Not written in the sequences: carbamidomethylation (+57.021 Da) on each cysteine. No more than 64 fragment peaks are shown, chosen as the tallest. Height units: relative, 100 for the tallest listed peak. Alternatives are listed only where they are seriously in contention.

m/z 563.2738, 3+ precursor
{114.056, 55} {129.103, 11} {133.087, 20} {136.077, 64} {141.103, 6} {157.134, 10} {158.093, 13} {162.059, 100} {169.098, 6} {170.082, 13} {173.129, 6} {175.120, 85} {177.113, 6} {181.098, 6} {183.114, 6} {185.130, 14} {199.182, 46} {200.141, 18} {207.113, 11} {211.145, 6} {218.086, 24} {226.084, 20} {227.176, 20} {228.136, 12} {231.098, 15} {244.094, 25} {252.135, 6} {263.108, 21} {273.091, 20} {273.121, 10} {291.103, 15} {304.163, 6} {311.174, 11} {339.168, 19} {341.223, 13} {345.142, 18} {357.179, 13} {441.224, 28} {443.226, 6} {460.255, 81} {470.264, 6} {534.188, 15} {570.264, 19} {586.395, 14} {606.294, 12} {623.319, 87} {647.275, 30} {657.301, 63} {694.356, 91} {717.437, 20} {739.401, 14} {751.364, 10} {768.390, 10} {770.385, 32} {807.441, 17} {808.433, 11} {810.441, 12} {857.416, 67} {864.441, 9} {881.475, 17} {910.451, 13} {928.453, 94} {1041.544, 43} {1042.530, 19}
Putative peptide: [Acetyl]-M[Oxidation]TENLLASLSEHER
Estimated probability: 99%
Lower-ranked matches: none close
Share of listed intensity explained: 57%
Backbone bonds with an ion: 11 of 13
Order taken from the database: M1-T2, E3-N4
Assignments: 175.120 y1 | 304.163 y2 | 441.224 y3 | 570.264 y4 | 657.301 y5 | 770.385 y6 | 857.416 y7 | 928.453 y8 | 1041.544 y9 | 291.103 b2 | 534.188 b4 | 647.275 b5 | 158.093 y1-NH3 | 910.451 y8-H2O | 273.091 b2-H2O | 162.059 a1 | 263.108 a2 | 157.134 int(LA-CO) | 185.130 int(LA) | 199.182 int(LL-CO) | 200.141 int(NL-CO) | 226.084 int(EN-H2O) | 227.176 int(LL) | 228.136 int(NL) | 231.098 int(TE) | 244.094 int(EN) | 339.168 int(ENL-H2O) | 341.223 int(NLL) | 345.142 int(TEN) | 357.179 int(ENL) | 470.264 int(ENLL)

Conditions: The sample was taken from Homo sapiens. Proteins were digested with trypsin. Fragmented by HCD.